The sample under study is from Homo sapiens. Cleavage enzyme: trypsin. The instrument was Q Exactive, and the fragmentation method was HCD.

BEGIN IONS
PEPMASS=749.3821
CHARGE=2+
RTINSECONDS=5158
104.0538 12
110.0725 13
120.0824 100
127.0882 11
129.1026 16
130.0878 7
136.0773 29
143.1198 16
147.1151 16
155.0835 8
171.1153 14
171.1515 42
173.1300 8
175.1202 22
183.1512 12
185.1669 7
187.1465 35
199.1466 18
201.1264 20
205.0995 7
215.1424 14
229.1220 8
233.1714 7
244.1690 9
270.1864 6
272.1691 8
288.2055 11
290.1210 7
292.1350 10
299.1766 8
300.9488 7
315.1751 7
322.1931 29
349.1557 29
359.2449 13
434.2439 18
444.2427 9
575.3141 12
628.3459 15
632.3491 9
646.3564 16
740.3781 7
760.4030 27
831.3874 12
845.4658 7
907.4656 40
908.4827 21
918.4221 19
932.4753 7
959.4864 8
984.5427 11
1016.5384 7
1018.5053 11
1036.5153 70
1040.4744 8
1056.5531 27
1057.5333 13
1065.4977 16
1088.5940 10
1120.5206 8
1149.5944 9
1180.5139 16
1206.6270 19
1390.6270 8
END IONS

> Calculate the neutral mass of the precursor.
1496.750 Da [(m/z − 1.00728) × 2].

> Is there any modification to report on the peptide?
No, nothing to report.

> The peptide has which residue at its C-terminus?
Arginine, R.

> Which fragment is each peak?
{"175.1202": "y1", "288.2055": "y2", "359.2449": "y3", "575.3141": "y5", "646.3564": "y6", "760.4030": "y7", "907.4656": "y8", "1036.5153": "y9", "1149.5944": "y10", "1206.6270": "y11", "292.1350": "b3", "349.1557": "b4", "628.3459": "y6-H2O", "1018.5053": "y9-H2O", "740.3781": "parent-H2O 2+", "120.0824": "imm F"}

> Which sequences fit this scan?
SGFGIEFNATDALR (almost certain)

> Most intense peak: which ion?
That's imm F at m/z 120.0824, in other words the immonium ion of phenylalanine.

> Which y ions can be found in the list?
y1, y2, y3, y5, y6, y7, y8, y9, y10 and y11.

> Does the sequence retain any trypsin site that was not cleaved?
No missed sites.